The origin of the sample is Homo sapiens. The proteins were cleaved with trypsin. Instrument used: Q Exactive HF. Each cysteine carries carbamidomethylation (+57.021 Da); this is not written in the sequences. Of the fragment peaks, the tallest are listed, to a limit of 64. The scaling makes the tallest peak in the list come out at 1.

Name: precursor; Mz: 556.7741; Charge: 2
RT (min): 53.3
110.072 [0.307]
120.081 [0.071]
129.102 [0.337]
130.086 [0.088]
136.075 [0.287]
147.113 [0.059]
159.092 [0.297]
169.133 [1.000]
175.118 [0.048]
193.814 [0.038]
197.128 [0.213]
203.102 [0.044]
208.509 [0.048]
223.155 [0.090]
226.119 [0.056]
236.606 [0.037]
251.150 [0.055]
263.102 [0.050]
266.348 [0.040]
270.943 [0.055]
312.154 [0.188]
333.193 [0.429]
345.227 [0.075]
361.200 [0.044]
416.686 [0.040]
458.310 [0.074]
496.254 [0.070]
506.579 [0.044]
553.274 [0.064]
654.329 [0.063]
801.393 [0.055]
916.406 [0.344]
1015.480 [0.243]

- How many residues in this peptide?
  9 residues.

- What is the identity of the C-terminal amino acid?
  Lysine (K)

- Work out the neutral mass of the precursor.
  1111.534 Da; that is (m/z − 1.00728) times 2.

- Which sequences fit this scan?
  PVDFTGYWK
Confidence in the match: 0.99

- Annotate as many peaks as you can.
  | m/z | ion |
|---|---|
| 169.13 | a2 |
| 333.19 | y2 |
| 916.41 | y7 |
| 129.10 | y1-H2O |
| 159.09 | imm W |
| 136.08 | imm Y |
| 1015.48 | y8 |
| 197.13 | b2 |
| 312.15 | b3 |
| 130.09 | y1-NH3 |
| 120.08 | imm F |
| 496.25 | y3 |
| 553.27 | y4 |
| 654.33 | y5 |
| 147.11 | y1 |
| 801.39 | y6 |
| 263.10 | DF internal |